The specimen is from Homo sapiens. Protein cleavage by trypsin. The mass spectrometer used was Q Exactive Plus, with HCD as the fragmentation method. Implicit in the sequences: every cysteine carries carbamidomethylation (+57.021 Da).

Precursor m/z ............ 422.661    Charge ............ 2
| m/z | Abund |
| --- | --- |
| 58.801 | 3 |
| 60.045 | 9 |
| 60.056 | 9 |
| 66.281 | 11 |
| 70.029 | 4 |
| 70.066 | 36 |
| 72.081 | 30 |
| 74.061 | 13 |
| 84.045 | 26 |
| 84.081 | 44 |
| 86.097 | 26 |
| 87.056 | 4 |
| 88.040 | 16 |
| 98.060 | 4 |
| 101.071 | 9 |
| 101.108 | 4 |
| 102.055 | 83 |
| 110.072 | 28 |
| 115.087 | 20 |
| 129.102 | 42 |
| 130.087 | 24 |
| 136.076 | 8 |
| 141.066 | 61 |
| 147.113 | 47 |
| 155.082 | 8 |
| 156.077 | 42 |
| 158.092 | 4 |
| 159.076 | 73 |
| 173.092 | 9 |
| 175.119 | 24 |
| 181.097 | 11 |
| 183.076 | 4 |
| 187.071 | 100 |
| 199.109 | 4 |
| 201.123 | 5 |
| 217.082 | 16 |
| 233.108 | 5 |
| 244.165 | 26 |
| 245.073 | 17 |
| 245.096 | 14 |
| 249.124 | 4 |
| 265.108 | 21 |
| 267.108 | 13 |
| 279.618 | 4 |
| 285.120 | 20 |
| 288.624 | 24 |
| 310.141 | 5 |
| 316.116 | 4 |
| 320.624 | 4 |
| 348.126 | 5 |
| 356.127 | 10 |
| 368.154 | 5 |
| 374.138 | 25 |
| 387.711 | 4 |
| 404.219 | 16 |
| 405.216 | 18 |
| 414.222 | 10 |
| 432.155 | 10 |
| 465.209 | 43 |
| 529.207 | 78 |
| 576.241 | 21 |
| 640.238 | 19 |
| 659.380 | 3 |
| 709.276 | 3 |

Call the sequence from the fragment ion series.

The 2+ precursor ion, m/z 422.661, has neutral mass 843.307 Da.

y series | from C-terminus | start H2O + H+ (19.018):
y1 156.077: +137.059 = H
y2 285.120: +129.043 = E
y3 432.155: +147.035 = M(+15.99)
y4 529.207: +97.052 = P
Last y ion to whole peptide (MH+): 315.11 = tentatively E + W, order unknown

b series read N-terminus first; origin at a proton (1.007):
b 187.071: +186.064 = tentatively W, or A + D, or E + G, order unknown
b 316.116: +129.045 = E

Result: {186.064}EPM(ox)EH, incomplete where a mass is shown.

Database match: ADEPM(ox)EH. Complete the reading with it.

186.064 = AD (calculated 186.064)
The whole peptide comes to 843.307 Da, against 843.307 measured.

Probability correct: 99%
Fragment ions:
  70.066 P immonium
  84.045 E-H2O immonium
  88.040 D immonium
  102.055 E immonium
  110.072 H immonium
  156.077 y1
  159.076 a2
  187.071 b2
  233.108 y4-CH4SO++
  265.108 y4++
  267.108 y2-H2O
  285.120 y2
  316.116 b3
  320.624 y5-H2O++
  356.127 internal-EPM(ox)-H2O
  368.154 y3-CH4SO
  374.138 internal-EPM(ox)
  432.155 y3
  465.209 y4-CH4SO
  529.207 y4
  640.238 y5-H2O
  709.276 y6-CH4SO